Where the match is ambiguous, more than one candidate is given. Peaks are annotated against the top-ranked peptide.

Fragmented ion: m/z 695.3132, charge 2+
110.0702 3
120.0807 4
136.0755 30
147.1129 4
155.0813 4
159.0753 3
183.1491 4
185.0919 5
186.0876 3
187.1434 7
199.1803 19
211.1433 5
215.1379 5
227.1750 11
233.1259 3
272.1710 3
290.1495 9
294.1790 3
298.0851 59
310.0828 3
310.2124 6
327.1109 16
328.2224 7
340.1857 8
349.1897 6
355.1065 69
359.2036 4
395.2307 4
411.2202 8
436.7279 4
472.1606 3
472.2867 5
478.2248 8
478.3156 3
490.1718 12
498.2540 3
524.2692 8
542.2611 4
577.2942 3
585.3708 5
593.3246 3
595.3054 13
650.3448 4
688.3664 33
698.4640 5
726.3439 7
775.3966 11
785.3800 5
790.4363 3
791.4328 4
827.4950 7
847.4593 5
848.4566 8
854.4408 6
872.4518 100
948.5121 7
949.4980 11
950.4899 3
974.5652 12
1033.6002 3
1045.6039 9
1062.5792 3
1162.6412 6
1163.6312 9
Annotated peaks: y1 = 147.11, y3 = 349.19, y4 = 478.22, y6 = 688.37, y7 = 775.40, y8 = 872.45, y8++ = 436.73, y11++ = 595.31, b3 = 298.09, b4 = 355.11, y8-H2O = 854.44, a4 = 327.11, internal GP = 155.08, internal PL-CO = 183.15, internal PS = 185.09, internal PL = 211.14, internal PLE = 340.19, internal PSPL = 395.23, internal PLEA = 411.22, internal PSPLE = 524.27, internal PLEAM = 542.26, Y immonium = 136.08
First choice: C[Pyro-carbamidomethyl]GPGYPSPLEAMK
Reliability: 75%

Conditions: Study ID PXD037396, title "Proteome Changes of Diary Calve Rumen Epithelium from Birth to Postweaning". The sample was sourced from Bos taurus. Sample conditions: strain: Holstein; material: rumen epithelium. Digestion was done with trypsin. These are HCD spectra acquired on Q Exactive HF.